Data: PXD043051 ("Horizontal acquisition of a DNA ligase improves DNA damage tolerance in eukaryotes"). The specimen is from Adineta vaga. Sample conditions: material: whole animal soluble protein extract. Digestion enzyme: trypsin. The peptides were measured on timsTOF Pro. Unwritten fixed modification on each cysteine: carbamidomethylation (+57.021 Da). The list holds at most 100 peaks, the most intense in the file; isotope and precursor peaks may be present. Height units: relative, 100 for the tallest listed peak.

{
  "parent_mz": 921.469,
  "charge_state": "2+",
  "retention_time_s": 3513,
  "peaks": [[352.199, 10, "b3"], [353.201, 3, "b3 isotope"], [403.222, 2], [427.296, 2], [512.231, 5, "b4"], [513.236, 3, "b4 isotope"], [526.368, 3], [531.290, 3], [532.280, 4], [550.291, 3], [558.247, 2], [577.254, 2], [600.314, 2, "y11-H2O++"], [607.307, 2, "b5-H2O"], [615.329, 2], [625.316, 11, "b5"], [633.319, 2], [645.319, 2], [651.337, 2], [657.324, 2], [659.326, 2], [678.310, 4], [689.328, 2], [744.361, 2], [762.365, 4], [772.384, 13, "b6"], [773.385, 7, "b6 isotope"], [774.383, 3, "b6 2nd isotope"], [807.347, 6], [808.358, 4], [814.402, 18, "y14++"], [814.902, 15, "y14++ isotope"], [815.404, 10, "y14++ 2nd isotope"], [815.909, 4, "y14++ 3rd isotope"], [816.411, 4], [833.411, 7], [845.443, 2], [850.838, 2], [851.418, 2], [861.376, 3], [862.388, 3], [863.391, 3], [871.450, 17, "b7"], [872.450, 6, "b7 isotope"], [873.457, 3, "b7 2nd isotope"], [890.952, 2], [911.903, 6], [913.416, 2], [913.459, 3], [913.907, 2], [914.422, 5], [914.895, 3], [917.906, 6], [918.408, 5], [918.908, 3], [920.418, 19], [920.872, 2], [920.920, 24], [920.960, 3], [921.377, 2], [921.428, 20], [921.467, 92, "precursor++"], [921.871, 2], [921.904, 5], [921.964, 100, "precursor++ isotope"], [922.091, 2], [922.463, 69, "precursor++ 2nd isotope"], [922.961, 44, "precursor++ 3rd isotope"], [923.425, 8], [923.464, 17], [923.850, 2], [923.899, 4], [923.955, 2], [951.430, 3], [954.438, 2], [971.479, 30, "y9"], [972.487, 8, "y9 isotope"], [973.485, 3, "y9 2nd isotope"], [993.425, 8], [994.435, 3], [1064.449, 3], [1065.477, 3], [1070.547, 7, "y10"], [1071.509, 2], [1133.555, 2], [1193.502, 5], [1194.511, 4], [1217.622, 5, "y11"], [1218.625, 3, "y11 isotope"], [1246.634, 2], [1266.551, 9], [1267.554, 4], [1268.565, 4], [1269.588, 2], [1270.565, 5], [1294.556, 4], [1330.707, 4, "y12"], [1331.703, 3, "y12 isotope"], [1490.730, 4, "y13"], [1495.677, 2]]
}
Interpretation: TIHCLFVPDEEIGGVR
Conf.: fairly confident
Monoisotopic mass: 1840.9142 Da; Explained intensity: 62%; Backbone bonds with an ion: 6 of 15; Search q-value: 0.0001; Precursor neutral mass: 1840.923 Da; Residues whose order the peaks leave open: T1-I2, P8-R16
Probable co-eluting peptide: STLTFTEAWETDNNSK, charge 2, m/z 922.42; its peaks: b4 403.222, b5 550.291, b6 651.337, y6 678.310, y7 807.347, b8 851.418, y8 993.425, y11 1294.556